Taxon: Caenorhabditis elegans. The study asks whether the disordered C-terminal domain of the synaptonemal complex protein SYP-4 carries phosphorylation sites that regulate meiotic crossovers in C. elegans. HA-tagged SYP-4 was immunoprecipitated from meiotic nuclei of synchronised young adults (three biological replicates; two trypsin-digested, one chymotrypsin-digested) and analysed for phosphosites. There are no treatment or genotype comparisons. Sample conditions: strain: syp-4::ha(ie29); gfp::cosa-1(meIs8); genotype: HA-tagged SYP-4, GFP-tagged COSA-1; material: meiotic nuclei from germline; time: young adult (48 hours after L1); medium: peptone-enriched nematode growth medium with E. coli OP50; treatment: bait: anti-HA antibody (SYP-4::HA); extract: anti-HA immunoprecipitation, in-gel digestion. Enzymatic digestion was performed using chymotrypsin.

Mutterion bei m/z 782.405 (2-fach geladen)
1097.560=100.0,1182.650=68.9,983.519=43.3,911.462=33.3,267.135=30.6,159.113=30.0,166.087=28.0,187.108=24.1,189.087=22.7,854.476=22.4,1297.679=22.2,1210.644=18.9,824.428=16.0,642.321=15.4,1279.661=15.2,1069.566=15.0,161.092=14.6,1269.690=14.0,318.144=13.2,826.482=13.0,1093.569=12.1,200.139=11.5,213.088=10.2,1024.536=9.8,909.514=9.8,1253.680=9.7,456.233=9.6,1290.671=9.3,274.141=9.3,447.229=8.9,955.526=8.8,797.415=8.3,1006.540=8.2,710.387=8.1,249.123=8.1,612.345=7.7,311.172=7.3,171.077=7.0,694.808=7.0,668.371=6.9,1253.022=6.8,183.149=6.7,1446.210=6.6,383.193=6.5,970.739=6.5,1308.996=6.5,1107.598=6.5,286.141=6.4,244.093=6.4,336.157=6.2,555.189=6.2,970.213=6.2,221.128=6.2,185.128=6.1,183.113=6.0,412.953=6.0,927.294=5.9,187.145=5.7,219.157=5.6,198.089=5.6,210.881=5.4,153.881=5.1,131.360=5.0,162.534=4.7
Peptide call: SVSPDRIVENISTF
How sure: 99%
Mods: none; Explained intensity: 65%; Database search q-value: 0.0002; Protein match: NADP-dependent oxidoreductase domain-containing protein (exc-15, Q22352); Residues: 269-282; Precursor neutral mass: 1562.795 Da
Ion assignments:
1097.560	b10
1182.650	a11
983.519	b9
267.135	y2
159.113	a2
166.087	y1
187.108	b2
189.087	ST internal
854.476	b8
1297.679	b12
1210.644	b11
642.321	b6
1279.661	b12-H2O
1069.566	a10
161.092	ST-CO internal
1269.690	a12
826.482	a8
213.088	PD internal
1290.671	y11
274.141	b3
955.526	a9
710.387	PDRIVE internal
249.123	y2-H2O
171.077	ST-H2O internal
244.093	EN internal
336.157	y3-H2O